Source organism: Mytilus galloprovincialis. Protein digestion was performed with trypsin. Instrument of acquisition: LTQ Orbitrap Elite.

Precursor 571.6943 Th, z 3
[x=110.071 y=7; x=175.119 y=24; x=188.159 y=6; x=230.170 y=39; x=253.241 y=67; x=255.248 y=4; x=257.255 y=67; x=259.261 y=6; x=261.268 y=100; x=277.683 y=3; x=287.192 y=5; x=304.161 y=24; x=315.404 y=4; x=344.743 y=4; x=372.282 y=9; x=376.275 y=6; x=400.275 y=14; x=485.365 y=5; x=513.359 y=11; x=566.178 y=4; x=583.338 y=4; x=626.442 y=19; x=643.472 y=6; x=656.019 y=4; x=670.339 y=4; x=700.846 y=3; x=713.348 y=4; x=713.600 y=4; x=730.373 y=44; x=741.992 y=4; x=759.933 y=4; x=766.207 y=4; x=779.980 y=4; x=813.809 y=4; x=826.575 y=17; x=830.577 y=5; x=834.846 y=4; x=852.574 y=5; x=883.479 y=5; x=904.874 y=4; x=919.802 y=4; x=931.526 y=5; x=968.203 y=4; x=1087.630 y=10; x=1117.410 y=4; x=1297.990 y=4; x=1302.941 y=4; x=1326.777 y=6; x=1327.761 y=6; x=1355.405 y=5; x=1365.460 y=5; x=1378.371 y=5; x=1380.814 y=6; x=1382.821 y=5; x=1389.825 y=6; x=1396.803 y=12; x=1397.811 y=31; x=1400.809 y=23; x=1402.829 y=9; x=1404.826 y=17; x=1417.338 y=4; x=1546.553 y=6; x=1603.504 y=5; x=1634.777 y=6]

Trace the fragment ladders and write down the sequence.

The 3+ precursor at m/z 571.6943 corresponds to a neutral mass of 1712.061 Da.

The y-ion series, read from the C-terminus, with a start of 19.018 (water plus a proton):
y1 175.119: +156.101 = R
y2 304.161: +129.042 = E
y ion 730.373: +426.212 = residues not identified by this step
y ion 1087.630: +357.257 = K(+229.16)
Final y -> MH+: 625.44 = residues not identified by this step

Take a proton (1.007) as the start and read the b series from the N-terminus:
b1 287.192: +286.185 = G with the terminal +229.16
b2 400.275: +113.083 = L/I
b3 513.359: +113.084 = L/I
b4 626.442: +113.083 = L/I

From these steps alone: (+229.16)-GLLLK(+229.16)<gap 426.212>ER. L stands for leucine or isoleucine, which have the same mass.

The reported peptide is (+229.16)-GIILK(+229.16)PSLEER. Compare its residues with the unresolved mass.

426.212 Da is PSLE, whose residues add up to 426.211.
The peptide's calculated mass is 1712.060 Da.

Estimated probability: 0.99
Assignments: 175.12 y1, 304.16 y2, 730.37 y6, 1087.63 y7, 287.19 b1, 400.28 b2, 513.36 b3, 626.44 b4, 713.35 y6-NH3, 372.28 a2, 485.37 a3, 230.17 tag ion